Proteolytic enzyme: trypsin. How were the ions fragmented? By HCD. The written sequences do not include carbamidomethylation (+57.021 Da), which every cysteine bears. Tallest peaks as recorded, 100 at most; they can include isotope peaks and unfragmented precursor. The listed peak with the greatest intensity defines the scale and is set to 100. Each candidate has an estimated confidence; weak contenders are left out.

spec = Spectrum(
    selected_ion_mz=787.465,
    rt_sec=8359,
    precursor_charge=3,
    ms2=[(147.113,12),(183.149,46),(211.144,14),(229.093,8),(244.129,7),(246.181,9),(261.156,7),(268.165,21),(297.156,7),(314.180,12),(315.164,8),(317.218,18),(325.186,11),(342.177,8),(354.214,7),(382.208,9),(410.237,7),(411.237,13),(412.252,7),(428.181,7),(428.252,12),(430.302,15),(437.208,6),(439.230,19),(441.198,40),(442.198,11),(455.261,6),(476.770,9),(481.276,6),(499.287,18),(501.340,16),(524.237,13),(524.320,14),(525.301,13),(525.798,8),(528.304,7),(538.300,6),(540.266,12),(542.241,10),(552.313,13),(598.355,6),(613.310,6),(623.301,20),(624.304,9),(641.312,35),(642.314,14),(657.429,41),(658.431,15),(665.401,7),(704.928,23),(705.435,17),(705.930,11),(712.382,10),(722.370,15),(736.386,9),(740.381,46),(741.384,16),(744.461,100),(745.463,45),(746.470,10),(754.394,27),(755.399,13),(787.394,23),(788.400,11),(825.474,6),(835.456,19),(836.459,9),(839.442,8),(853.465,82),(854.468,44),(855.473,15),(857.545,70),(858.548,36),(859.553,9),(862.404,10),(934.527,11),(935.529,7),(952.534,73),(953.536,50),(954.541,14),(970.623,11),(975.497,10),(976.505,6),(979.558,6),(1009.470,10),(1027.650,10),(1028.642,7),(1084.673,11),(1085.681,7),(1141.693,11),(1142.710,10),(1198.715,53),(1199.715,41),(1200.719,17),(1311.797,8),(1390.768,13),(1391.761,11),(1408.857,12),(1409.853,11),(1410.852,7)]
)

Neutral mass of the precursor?
2359.373 Da, calculated as (m/z − 1.00728) × 3.

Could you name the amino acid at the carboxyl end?
The residue is lysine (K).

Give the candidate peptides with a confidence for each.
VPDLDTVIVPIGGGGLISGVALAVK, probability 99%

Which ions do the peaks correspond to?
y1 = 147.113; y2 = 246.181; y3 = 317.218; y4 = 430.302; y5 = 501.340; y7 = 657.429; y8 = 744.461; y9 = 857.545; y10 = 970.623; y11 = 1027.650; y12 = 1084.673; y13 = 1141.693; y14 = 1198.715; y15 = 1311.797; y16 = 1408.857; y16^2 = 704.928; b5 = 540.266; b6 = 641.312; b7 = 740.381; b8 = 853.465; b9 = 952.534; b15 = 1390.768; b6-H2O = 623.301; b7-H2O = 722.370; b8-H2O = 835.456; b9-H2O = 934.527; a7 = 712.382; a8 = 825.474; int. PI-CO = 183.149; int. PI = 211.144; int. GGGG = 229.093; int. SGV = 244.129; int. PIG = 268.165; int. SGVA = 315.164; int. PIGG = 325.186; int. PIGGG = 382.208; int. PIGGGG = 439.230; int. PDLD = 441.198; int. PDLDT = 542.241; int. PDLD isotope = 442.198; b6-H2O isotope = 624.304; b6 isotope = 642.314; y7 isotope = 658.431; y16^2 isotope = 705.435; y16^2 2nd isotope = 705.930; b7 isotope = 741.384; y8 isotope = 745.463; y8 2nd isotope = 746.470; b8-H2O isotope = 836.459; b8 isotope = 854.468; b8 2nd isotope = 855.473; y9 isotope = 858.548; y9 2nd isotope = 859.553; b9-H2O isotope = 935.529; b9 isotope = 953.536; b9 2nd isotope = 954.541; y12 isotope = 1085.681; y14 isotope = 1199.715; y14 2nd isotope = 1200.719; b15 isotope = 1391.761; y16 isotope = 1409.853; y16 2nd isotope = 1410.852

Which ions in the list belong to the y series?
y1, y2, y3, y4, y5, y7, y8, y9, y10, y11, y12, y13, y14, y15 and y16.